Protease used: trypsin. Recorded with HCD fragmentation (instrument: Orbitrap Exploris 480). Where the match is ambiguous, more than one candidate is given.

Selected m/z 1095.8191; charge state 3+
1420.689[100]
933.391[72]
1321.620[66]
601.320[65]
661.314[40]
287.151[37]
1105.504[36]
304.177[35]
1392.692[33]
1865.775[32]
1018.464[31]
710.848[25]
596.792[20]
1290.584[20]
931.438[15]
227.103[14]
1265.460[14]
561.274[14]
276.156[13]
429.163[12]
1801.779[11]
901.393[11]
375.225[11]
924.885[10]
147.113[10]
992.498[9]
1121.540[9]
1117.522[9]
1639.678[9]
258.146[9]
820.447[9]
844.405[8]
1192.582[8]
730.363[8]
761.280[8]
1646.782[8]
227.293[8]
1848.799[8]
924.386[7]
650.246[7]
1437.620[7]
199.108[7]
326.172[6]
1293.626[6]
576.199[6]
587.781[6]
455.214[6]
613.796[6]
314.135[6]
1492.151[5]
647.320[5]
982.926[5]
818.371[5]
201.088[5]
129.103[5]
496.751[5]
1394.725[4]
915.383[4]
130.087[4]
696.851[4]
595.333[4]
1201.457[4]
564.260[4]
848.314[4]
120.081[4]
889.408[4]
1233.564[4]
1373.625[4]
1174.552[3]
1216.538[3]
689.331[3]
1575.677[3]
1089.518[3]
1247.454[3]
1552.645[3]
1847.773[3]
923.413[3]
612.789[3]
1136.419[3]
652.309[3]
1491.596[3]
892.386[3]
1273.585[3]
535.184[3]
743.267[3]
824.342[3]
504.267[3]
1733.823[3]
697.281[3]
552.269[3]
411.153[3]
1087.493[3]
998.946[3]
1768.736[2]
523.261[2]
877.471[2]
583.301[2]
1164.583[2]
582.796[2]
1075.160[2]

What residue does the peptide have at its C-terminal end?
Residue: lysine (K).

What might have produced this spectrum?
FRPPPPQGDEAEVPESDM[+15.9949]GQSSSNEPEVEK (confidence 0.99)

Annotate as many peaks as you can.
1420.689: b(13), 933.391: y(17)^2, 1321.620: b(12), 601.320: y(5), 661.314: b(12)^2, 287.151: b(2)-NH3, 1105.504: y(10), 304.177: b(2), 1392.692: a(13), 1865.775: y(17), 1018.464: y(9), 710.848: b(13)^2, 596.792: b(11)^2, 1290.584: y(12), 931.438: y(8), 227.103: internal PE, 561.274: b(10)^2, 276.156: y(2), 429.163: internal PESD, 1801.779: y(17)-CH4SO, 901.393: y(17)-CH4SO^2, 375.225: y(3), 924.885: y(17)-NH3^2, 147.113: y(1), 992.498: b(9), 1121.540: b(10), 1639.678: y(15), 258.146: y(2)-H2O, 820.447: b(7), 844.405: y(7), 1192.582: b(11), 730.363: y(6), 1646.782: b(15), 924.386: y(17)-H2O^2, 1437.620: y(13), 199.108: internal PE-CO, 326.172: internal EVP, 1293.626: a(12), 576.199: internal PESDM[+15.9949], 587.781: b(11)-H2O^2, 455.214: internal EVPE, 314.135: internal PES, 982.926: y(18)^2, 201.088: internal EA, 129.103: y(1)-H2O, 496.751: b(9)^2, 130.087: y(1)-NH3, 595.333: b(5), 120.081: imm. F, 1233.564: y(11), 1373.625: y(13)-CH4SO, 1216.538: y(11)-NH3, 1575.677: y(15)-CH4SO, 1552.645: y(14), 1847.773: y(17)-H2O, 652.309: b(12)-H2O^2, 504.267: y(4), 1733.823: b(16), 552.269: b(10)-H2O^2, 1087.493: y(10)-H2O, 1768.736: y(16), 877.471: b(8), 1164.583: a(11)

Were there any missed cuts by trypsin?
It has none.

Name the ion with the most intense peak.
The peak at m/z 1420.689 is the ion b(13), which here means the first 13 residues (FRPPPPQGDEAEV), charge 1+.